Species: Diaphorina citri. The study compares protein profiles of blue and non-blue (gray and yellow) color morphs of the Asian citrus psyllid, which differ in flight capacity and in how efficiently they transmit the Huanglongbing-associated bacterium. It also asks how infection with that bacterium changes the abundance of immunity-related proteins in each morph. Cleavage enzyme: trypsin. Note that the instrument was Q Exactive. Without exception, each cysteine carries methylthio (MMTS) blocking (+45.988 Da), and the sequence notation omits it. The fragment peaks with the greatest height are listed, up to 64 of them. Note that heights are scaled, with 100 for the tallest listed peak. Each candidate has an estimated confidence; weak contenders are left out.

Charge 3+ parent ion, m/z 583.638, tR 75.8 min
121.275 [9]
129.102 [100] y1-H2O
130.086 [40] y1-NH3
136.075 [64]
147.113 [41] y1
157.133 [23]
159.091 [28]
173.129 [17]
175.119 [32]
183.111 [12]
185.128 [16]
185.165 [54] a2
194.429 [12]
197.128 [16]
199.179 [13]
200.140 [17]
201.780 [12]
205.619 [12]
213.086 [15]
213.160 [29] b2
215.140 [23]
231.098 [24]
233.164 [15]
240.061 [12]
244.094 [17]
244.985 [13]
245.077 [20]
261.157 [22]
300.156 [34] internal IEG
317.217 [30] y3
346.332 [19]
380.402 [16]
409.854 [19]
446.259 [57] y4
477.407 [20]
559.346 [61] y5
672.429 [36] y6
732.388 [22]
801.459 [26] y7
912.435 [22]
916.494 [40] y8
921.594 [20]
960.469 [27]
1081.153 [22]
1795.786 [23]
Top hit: VITEQDFDELIEGLK (firm, 99%)
Formula: C78H125N17O28
Calculated mass: 1747.8880 Da